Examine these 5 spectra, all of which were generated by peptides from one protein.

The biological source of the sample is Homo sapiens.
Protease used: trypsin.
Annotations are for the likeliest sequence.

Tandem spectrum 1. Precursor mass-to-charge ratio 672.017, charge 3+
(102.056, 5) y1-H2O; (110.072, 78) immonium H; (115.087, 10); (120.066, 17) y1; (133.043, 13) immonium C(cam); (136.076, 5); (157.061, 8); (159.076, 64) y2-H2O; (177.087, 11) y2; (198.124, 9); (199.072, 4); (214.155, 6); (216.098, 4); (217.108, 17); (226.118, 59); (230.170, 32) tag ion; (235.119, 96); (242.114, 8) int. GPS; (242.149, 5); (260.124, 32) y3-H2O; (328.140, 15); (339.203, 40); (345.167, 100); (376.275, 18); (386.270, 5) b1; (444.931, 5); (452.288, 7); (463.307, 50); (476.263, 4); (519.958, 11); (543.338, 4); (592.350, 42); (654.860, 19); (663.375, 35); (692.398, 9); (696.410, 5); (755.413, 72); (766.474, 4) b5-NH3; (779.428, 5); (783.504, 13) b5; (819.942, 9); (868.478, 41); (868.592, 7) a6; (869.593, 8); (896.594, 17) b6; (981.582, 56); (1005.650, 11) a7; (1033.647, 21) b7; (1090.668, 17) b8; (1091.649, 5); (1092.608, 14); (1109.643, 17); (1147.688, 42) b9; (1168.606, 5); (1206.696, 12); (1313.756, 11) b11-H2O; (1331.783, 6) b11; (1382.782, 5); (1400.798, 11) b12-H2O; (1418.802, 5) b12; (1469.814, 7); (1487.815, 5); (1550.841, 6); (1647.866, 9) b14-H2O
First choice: [TMT6plex]-RVLGQLHGGPSSC[Carbamidomethyl]SATGT, 0.99

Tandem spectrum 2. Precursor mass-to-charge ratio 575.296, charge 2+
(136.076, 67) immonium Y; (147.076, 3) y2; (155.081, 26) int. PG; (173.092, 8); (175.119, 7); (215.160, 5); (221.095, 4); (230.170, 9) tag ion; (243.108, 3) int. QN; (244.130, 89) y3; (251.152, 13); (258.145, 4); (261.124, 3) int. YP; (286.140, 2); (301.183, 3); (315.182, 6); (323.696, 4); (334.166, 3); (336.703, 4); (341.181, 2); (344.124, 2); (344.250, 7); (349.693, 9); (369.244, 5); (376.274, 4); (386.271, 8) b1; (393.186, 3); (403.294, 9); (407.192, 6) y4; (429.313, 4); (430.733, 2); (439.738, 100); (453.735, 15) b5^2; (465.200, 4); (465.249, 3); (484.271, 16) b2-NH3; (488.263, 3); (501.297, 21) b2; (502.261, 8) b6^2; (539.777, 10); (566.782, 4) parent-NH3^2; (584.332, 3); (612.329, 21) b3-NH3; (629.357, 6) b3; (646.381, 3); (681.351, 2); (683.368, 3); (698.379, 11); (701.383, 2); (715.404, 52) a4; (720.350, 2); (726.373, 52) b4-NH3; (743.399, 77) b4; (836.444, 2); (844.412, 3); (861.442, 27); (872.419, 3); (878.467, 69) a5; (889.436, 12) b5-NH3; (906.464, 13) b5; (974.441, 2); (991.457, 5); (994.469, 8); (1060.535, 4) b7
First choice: [TMT6plex]-RDQNYPGA, 0.99

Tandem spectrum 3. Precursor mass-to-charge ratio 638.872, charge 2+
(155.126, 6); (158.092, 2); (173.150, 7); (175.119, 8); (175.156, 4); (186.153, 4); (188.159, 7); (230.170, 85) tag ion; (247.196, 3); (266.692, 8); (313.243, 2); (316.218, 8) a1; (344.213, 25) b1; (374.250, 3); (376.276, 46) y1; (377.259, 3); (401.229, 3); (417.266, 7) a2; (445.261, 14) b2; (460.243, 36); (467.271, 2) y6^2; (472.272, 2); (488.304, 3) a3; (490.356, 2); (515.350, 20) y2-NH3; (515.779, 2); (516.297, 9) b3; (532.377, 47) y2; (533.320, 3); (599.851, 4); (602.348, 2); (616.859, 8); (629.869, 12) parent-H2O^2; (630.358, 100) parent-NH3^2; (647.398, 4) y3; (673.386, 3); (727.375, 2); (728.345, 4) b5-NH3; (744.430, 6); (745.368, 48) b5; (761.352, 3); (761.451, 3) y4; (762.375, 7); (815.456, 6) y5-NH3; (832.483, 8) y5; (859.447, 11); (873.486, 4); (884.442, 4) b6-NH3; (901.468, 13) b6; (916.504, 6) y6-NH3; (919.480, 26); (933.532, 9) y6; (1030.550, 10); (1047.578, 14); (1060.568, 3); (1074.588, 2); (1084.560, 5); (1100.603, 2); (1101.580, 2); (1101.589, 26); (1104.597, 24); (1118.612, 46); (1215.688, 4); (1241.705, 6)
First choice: [TMT6plex]-NTANDRK[TMT6plex], 0.99

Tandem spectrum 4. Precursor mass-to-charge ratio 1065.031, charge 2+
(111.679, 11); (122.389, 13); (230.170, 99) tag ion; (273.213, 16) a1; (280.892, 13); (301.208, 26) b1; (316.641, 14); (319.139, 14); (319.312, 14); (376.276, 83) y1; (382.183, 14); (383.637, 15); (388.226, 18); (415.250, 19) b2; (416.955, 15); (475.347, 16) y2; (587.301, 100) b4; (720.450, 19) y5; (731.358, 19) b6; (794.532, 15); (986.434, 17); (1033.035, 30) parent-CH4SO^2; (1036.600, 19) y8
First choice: [TMT6plex]-ANGDGSM[Oxidation]SQTQSGSTVK[TMT6plex], 0.99

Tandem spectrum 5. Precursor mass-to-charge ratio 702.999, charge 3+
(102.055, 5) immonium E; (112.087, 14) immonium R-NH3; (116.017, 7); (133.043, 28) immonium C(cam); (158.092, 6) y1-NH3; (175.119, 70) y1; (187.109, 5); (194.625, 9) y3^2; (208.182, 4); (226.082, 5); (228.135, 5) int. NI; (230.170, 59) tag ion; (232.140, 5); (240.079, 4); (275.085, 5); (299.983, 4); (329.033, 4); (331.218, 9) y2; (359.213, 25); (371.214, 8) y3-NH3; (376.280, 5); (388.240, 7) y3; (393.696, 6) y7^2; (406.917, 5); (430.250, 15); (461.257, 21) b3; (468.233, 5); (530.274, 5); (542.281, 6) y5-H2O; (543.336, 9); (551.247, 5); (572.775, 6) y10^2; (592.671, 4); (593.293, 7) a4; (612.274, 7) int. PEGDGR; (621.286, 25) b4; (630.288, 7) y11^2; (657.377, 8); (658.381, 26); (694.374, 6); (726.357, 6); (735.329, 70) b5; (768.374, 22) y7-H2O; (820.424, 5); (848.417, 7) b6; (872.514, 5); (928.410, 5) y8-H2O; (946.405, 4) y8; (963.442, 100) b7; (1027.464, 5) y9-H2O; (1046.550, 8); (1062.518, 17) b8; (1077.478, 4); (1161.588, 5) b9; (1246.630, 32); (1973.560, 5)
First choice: [TMT6plex]-SGSC[Carbamidomethyl]NIDVVC[Carbamidomethyl]PEGDGRR, 0.99

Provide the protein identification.
Protease 1 (P15636, Achromobacter lyticus).

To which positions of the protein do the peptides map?
SGSCNIDVVCPEGDGRR (208-224), NTANDRK (248-254), ANGDGSMSQTQSGSTVK (295-311), RDQNYPGA (342-349), RVLGQLHGGPSSCSATGT (409-426).

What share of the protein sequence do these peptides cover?
covered=67; length=653 residues; coverage=10%